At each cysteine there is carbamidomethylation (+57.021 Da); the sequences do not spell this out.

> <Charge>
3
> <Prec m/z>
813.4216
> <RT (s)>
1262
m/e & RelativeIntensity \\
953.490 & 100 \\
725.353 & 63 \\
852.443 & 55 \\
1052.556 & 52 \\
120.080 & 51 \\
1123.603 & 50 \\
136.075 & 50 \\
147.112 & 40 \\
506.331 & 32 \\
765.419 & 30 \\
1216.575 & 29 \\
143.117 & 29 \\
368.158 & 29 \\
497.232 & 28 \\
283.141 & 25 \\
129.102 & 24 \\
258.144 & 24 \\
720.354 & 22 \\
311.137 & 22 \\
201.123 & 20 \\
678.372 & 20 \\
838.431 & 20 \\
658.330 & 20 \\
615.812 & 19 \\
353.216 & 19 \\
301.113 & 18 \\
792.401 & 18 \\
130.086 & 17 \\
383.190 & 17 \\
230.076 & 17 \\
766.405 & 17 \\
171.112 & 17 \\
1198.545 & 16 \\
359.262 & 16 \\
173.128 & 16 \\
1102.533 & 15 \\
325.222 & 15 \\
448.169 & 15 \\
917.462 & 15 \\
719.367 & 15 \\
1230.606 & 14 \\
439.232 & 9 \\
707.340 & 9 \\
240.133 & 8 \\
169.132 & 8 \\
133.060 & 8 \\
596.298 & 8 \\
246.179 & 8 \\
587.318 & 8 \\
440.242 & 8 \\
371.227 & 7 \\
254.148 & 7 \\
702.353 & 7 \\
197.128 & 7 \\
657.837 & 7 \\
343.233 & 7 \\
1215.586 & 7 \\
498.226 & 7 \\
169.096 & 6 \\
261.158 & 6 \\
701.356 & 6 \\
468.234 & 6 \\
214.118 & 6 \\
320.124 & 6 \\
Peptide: VGTISFN[+0.9840]PVADNVAVTSSGDFLVK 0.40; alternatively VGTISFNPVADN[+0.9840]VAVTSSGDFLVK 0.35
Positional isomers that this scan does not fully resolve.
Neutral mass: 2437.243 Da
Ions assigned for the leading candidate: {"147.112": "y1", "246.179": "y2", "359.262": "y3", "506.331": "y4", "678.372": "y6", "765.419": "y7", "852.443": "y8", "953.490": "y9", "1052.556": "y10", "1123.603": "y11", "917.462": "y18++", "258.144": "b3", "371.227": "b4", "720.354": "b7", "1102.533": "b11", "1216.575": "b12", "130.086": "y1-NH3", "240.133": "b3-H2O", "353.216": "b4-H2O", "587.318": "b6-H2O", "129.102": "a2", "343.233": "a4", "143.117": "internal-VA-CO", "169.132": "internal-PV-CO", "171.112": "internal-VA", "173.128": "internal-IS-CO", "197.128": "internal-PV", "201.123": "internal-IS", "214.118": "internal-NV", "230.076": "internal-DN", "261.158": "internal-FL", "301.113": "internal-ADN", "320.124": "internal-GDF", "383.190": "internal-N[+0.9840]PVA", "497.232": "internal-PVADN", "596.298": "internal-PVADNV", "120.080": "imm. F"}

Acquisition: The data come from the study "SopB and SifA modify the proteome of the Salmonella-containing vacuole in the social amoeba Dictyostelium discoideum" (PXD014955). Species listed for the study: Dictyostelium discoideum and Salmonella enterica subsp. enterica serovar Typhimurium str. 14028S. The study asks how the Salmonella Typhimurium effectors SopB and SifA remodel the Salmonella-containing vacuole in the amoeba Dictyostelium discoideum. Fractions enriched in the vacuoles were isolated from amoebae infected with wild-type, sopB or sifA bacteria and analysed by gel-fractionated shotgun proteomics. Conditions of this sample: fraction: gel slice 5. Protease used: trypsin. Fragmentation: HCD; instrument: Q Exactive.